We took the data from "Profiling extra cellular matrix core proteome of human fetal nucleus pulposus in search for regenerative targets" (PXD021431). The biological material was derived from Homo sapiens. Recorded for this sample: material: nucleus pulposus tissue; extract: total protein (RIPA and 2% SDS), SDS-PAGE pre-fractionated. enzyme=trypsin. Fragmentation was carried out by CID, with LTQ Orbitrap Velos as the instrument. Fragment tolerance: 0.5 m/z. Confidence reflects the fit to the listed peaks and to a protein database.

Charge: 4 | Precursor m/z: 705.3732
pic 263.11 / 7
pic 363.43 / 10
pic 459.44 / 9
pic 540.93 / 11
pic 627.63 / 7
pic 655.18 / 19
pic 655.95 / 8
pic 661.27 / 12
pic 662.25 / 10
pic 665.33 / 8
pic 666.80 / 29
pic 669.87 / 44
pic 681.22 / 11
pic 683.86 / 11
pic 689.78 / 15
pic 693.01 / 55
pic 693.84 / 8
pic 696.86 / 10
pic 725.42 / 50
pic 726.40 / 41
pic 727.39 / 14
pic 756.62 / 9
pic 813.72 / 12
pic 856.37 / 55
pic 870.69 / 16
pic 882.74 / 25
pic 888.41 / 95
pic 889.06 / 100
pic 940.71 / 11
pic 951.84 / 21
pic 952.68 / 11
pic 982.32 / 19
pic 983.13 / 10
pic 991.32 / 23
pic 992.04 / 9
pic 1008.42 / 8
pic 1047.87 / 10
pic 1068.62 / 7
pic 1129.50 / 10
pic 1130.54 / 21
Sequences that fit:
1. (cam)-VPTAIHQLYLDSNKIETIPNGYFK (20%)
2. VPTAIH(cam)QLYLDSNKIETIPNGYFK (15%)
3. anything else (65%)
These differ only in where the modification sits.
Fragment annotation, taking the likeliest candidate:
363.43,y6^2
459.44,b8^2
627.63,b16^3
661.27,b17^3
725.42,y6
813.72,y14^2
888.41,y23^3
940.71,b16^2
951.84,y16^2
991.32,b17^2
1008.42,y17^2
1047.87,b18^2
1068.62,y9